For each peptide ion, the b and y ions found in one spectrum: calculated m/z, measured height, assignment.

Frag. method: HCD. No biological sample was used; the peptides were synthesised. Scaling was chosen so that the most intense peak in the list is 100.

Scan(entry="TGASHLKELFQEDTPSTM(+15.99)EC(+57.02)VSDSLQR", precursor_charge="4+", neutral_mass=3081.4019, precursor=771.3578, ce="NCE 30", ions=[(159.08, 2, "b2"), (175.12, 9, "y1"), (230.11, 2, "b3"), (303.18, 6, "y2"), (416.26, 6, "y3"), (482.73, 4, "y8(2+)"), (503.29, 24, "y4"), (542.79, 2, "b10(2+)"), (567.29, 6, "b6"), (606.82, 4, "b11(2+)"), (618.32, 19, "y5"), (620.77, 4, "y10(2+)"), (671.34, 6, "b12(2+)"), (705.35, 100, "y6"), (728.86, 9, "b13(2+)"), (779.38, 31, "b14(2+)"), (804.42, 39, "y7"), (827.91, 2, "b15(2+)"), (871.42, 9, "b16(2+)"), (921.95, 6, "b17(2+)"), (937.51, 7, "b9"), (964.45, 22, "y8"), (995.46, 6, "b18(2+)"), (1059.99, 6, "b19(2+)"), (1084.58, 6, "b10"), (1093.49, 17, "y9"), (1212.64, 2, "b11"), (1341.68, 2, "b12"), (1456.71, 4, "b13"), (1557.75, 6, "b14")])

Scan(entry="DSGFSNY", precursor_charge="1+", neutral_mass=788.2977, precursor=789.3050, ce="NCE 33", ions=[(182.08, 19, "y1"), (203.07, 55, "b2"), (260.09, 100, "b3"), (296.12, 31, "y2"), (383.16, 16, "y3"), (407.16, 36, "b4"), (494.19, 27, "b5")])

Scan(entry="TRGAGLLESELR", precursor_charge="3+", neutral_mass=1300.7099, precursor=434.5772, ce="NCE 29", ions=[(158.09, 1, "b3(2+)"), (175.12, 12, "y1"), (252.64, 1, "y4(2+)"), (278.66, 2, "b6(2+)"), (288.20, 24, "y2"), (373.71, 2, "y6(2+)"), (417.25, 8, "y3"), (443.24, 22, "b5"), (504.28, 55, "y4"), (556.32, 100, "b6"), (633.32, 67, "y5"), (669.40, 23, "b7"), (746.40, 10, "y6"), (798.45, 4, "b8")])

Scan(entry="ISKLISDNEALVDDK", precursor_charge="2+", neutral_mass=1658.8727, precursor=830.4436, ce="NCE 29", ions=[(147.11, 7, "y1"), (201.12, 4, "b2"), (262.14, 28, "y2"), (329.22, 22, "b3"), (377.17, 31, "y3"), (442.30, 70, "b4"), (476.24, 20, "y4"), (555.39, 30, "b5"), (589.32, 6, "y5"), (660.36, 6, "y6"), (730.39, 43, "y13(2+)"), (773.90, 31, "y14(2+)"), (903.44, 14, "y8"), (1018.47, 15, "y9"), (1071.57, 4, "b10"), (1105.50, 100, "y10"), (1218.58, 83, "y11"), (1283.72, 4, "b12"), (1331.67, 43, "y12"), (1398.75, 6, "b13")])

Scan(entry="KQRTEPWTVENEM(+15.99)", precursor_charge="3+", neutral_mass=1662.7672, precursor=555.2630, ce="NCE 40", ions=[(166.05, 100, "y1"), (295.10, 4, "y2"), (322.18, 7, "b5(2+)"), (370.71, 10, "b6(2+)"), (413.26, 4, "b3"), (463.75, 14, "b7(2+)"), (514.27, 27, "b8(2+)"), (563.80, 12, "b9(2+)"), (628.33, 6, "b10(2+)"), (643.35, 31, "b5"), (740.40, 5, "b6"), (926.48, 11, "b7"), (1027.53, 5, "b8"), (1126.60, 2, "b9"), (1255.64, 1, "b10")])

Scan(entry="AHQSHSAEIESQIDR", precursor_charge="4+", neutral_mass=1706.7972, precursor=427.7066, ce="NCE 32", ions=[(175.12, 45, "y1"), (202.12, 3, "y3(2+)"), (209.10, 27, "b2"), (281.13, 6, "b5(2+)"), (290.15, 36, "y2"), (324.65, 17, "b6(2+)"), (337.16, 6, "b3"), (360.16, 22, "b7(2+)"), (393.18, 2, "b11(3+)"), (403.23, 64, "y3"), (424.19, 4, "b4"), (424.69, 100, "b8(2+)"), (481.23, 15, "b9(2+)"), (531.29, 14, "y4"), (545.75, 8, "b10(2+)"), (546.26, 5, "y14(3+)"), (561.25, 5, "b5"), (589.27, 1, "b11(2+)"), (618.32, 20, "y5"), (648.28, 4, "b6"), (719.32, 6, "b7"), (848.36, 33, "b8"), (961.45, 4, "b9")])

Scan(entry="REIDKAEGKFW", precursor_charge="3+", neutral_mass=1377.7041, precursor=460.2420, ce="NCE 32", ions=[(205.10, 23, "y1"), (286.15, 11, "b2"), (321.68, 2, "b5(2+)"), (352.17, 17, "y2"), (357.20, 24, "b6(2+)"), (369.18, 2, "y6(2+)"), (399.24, 17, "b3"), (421.72, 6, "b7(2+)"), (433.23, 5, "y7(2+)"), (450.23, 3, "b8(2+)"), (480.26, 4, "y3"), (514.26, 100, "b4"), (537.28, 16, "y4"), (587.81, 20, "b10(2+)"), (642.36, 21, "b5"), (666.32, 12, "y5"), (713.39, 4, "b6"), (737.36, 9, "y6"), (842.44, 6, "b7"), (899.46, 5, "b8")])

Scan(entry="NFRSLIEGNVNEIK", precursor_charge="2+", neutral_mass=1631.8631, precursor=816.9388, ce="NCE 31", ions=[(147.11, 70, "y1"), (260.20, 100, "y2"), (262.12, 8, "b2"), (389.24, 16, "y3"), (418.22, 14, "b3"), (459.25, 5, "b8(2+)"), (503.28, 37, "y4"), (505.25, 7, "b4"), (516.27, 28, "b9(2+)"), (565.80, 37, "b10(2+)"), (602.35, 8, "y5"), (618.34, 21, "b5"), (622.82, 18, "b11(2+)"), (686.38, 5, "y12(2+)"), (687.34, 88, "b12(2+)"), (731.42, 60, "b6"), (743.89, 8, "b13(2+)"), (759.92, 5, "y13(2+)"), (773.42, 32, "y7"), (860.46, 53, "b7"), (902.46, 22, "y8"), (917.48, 18, "b8"), (1015.54, 12, "y9"), (1031.53, 60, "b9"), (1130.60, 55, "b10"), (1215.66, 15, "y11"), (1244.64, 33, "b11"), (1373.68, 99, "b12"), (1486.76, 36, "b13")])

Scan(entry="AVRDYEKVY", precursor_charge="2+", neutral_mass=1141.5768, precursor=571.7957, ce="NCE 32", ions=[(171.11, 3, "b2"), (182.08, 17, "y1"), (281.15, 17, "y2"), (327.21, 3, "b3"), (409.24, 3, "y3"), (431.72, 10, "b7(2+)"), (442.24, 10, "b4"), (481.26, 75, "b8(2+)"), (605.30, 13, "b5"), (734.35, 100, "b6"), (862.44, 86, "b7"), (961.51, 5, "b8")])

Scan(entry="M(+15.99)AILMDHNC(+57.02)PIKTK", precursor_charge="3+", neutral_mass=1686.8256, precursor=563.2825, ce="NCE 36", ions=[(147.11, 73, "y1"), (219.08, 67, "b2"), (248.16, 100, "y2"), (332.16, 74, "b3"), (376.26, 48, "y3"), (489.34, 6, "y4"), (499.27, 63, "y8(2+)"), (556.78, 29, "y9(2+)"), (586.39, 66, "y5"), (622.30, 48, "y10(2+)"), (678.84, 68, "y11(2+)"), (735.38, 17, "y12(2+)"), (746.42, 26, "y6"), (770.90, 10, "y13(2+)"), (860.47, 48, "y7"), (997.52, 25, "y8"), (1112.55, 20, "y9")])

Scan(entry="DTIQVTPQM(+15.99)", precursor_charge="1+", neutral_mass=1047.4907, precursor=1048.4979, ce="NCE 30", ions=[(217.08, 3, "b2"), (294.11, 7, "y2"), (330.17, 3, "b3"), (391.16, 100, "y3"), (458.22, 9, "b4"), (492.21, 23, "y4"), (557.29, 5, "b5"), (658.34, 4, "b6")])

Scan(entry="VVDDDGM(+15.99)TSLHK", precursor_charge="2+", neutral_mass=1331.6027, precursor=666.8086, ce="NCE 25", ions=[(147.11, 9, "y1"), (199.14, 50, "b2"), (284.17, 11, "y2"), (314.17, 13, "b3"), (397.26, 4, "y3"), (429.20, 7, "b4"), (452.71, 2, "y8(2+)"), (484.29, 6, "y4"), (510.23, 9, "y9(2+)"), (544.22, 10, "b5"), (567.74, 63, "y10(2+)"), (585.34, 7, "y5"), (593.76, 1, "b11(2+)"), (601.25, 1, "b6"), (617.27, 38, "y11(2+)"), (732.37, 3, "y6"), (748.28, 1, "b7"), (789.39, 19, "y7"), (849.33, 1, "b8"), (904.42, 16, "y8"), (1019.45, 18, "y9"), (1049.45, 2, "b10"), (1134.47, 100, "y10"), (1186.50, 9, "b11"), (1233.54, 4, "y11")])